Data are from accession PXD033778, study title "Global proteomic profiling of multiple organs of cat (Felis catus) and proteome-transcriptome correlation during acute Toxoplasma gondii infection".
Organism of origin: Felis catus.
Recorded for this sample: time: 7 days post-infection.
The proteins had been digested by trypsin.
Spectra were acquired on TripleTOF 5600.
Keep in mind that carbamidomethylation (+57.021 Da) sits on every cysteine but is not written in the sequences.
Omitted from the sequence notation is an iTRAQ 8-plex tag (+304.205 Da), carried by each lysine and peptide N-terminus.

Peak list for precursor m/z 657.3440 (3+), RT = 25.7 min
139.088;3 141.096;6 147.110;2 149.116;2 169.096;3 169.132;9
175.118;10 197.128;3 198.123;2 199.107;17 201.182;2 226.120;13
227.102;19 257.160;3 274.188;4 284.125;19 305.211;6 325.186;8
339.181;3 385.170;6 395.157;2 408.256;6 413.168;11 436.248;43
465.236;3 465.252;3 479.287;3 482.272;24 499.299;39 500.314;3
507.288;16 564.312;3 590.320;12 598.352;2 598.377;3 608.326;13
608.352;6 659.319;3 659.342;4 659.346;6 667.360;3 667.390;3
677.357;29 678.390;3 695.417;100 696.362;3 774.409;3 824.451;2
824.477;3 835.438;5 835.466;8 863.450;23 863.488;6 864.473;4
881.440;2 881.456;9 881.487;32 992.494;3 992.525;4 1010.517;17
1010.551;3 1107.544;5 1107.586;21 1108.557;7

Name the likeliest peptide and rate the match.
MATSPAPEGEPVPQVR
Confidence: secure, 99%

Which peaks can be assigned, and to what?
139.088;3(n/a) 141.096;6(n/a) 147.110;2(n/a) 149.116;2(n/a) 169.096;3(internal-PA) 169.132;9(internal-PV-CO)
175.118;10(y1) 197.128;3(internal-PV) 198.123;2(internal-PQ-CO) 199.107;17(internal-PE-CO) 201.182;2(n/a) 226.120;13(internal-PQ)
227.102;19(internal-PE) 257.160;3(y2-NH3) 274.188;4(y2) 284.125;19(internal-PEG) 305.211;6(whole tag) 325.186;8(internal-VPQ)
339.181;3(n/a) 385.170;6(n/a) 395.157;2(n/a) 408.256;6(a1) 413.168;11(n/a) 436.248;43(b1)
465.236;3(n/a) 465.252;3(n/a) 479.287;3(a2) 482.272;24(y4-NH3) 499.299;39(y4) 500.314;3(n/a)
507.288;16(b2) 564.312;3(n/a) 590.320;12(b3-H2O) 598.352;2(n/a) 598.377;3(y5) 608.326;13(b3)
608.352;6(n/a) 659.319;3(n/a) 659.342;4(n/a) 659.346;6(n/a) 667.360;3(n/a) 667.390;3(n/a)
677.357;29(b4-H2O) 678.390;3(y6-NH3) 695.417;100(y6) 696.362;3(n/a) 774.409;3(b5-H2O) 824.451;2(y7)
824.477;3(n/a) 835.438;5(n/a) 835.466;8(a6) 863.450;23(b6) 863.488;6(y8-H2O) 864.473;4(y8-NH3)
881.440;2(n/a) 881.456;9(n/a) 881.487;32(y8) 992.494;3(n/a) 992.525;4(y9-H2O) 1010.517;17(y9)
1010.551;3(n/a) 1107.544;5(n/a) 1107.586;21(y10) 1108.557;7(n/a)

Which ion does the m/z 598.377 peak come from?
m/z 598.377 corresponds to y5, i.e. the last 5 residues (VPQVR), charge 1+.

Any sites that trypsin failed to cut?
Count: 0.